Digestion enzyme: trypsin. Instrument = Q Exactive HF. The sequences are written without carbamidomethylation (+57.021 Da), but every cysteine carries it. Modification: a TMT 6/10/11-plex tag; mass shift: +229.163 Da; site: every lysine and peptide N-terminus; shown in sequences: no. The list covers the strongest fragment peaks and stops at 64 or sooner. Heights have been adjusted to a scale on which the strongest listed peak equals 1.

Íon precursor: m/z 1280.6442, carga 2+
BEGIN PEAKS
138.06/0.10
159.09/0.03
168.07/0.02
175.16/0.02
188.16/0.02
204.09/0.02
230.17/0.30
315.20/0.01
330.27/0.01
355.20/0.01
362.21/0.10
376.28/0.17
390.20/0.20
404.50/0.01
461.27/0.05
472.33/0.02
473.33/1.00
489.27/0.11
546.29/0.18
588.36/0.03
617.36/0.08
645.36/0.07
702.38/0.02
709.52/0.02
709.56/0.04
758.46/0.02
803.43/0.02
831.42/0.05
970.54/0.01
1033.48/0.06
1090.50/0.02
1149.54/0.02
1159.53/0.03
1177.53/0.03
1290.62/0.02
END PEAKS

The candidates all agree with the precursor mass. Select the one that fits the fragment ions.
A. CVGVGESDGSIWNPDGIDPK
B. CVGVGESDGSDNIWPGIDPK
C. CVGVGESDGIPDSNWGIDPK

A, that is, CVGVGESDGSIWNPDGIDPK. Per candidate, the matched b and y ions number 15 for A, 13 for B and 12 for C.

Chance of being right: 99%
Peak assignments: 159.09 -> immonium W, 230.17 -> tag ion, 362.21 -> a1, 376.28 -> y1, 390.20 -> b1, 461.27 -> a2, 473.33 -> y2, 489.27 -> b2, 546.29 -> b3, 588.36 -> y3, 617.36 -> a4, 645.36 -> b4, 702.38 -> b5, 758.46 -> y5, 803.43 -> a6, 831.42 -> b6, 970.54 -> y7, 1033.48 -> b8, 1090.50 -> b9, 1149.54 -> a10, 1159.53 -> b10-H2O, 1177.53 -> b10, 1290.62 -> b11